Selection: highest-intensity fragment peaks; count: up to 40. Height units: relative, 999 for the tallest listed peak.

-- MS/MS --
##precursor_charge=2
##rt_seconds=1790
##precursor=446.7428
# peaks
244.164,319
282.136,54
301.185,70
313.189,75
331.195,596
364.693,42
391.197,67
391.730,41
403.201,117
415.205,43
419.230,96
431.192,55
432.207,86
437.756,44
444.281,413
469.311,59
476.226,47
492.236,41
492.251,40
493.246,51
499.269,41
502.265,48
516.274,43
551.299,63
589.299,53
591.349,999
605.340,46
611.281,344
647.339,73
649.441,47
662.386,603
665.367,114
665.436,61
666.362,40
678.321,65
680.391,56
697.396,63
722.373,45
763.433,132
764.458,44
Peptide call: ETAFISPK
How sure: 0.99
Formula: C41H65N9O13; Mass error: +1.0 ppm; Cleavages seen: 6 of 7; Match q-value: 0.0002; Observed mass: 891.471 Da
Peak assignments: 244.164 = y2, 313.189 = y3-H2O, 331.195 = y3, 419.230 = internal AFIS, 431.192 = b4-H2O, 444.281 = y4, 591.349 = y5, 662.386 = y6, 763.433 = y7

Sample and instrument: Source organism: Phocaeicola dorei CL02T00C15. Experimental condition: strain: CL02T00C15; medium: SAB+ broth. enzyme=trypsin. Tandem mass spectra were obtained on timsTOF Pro.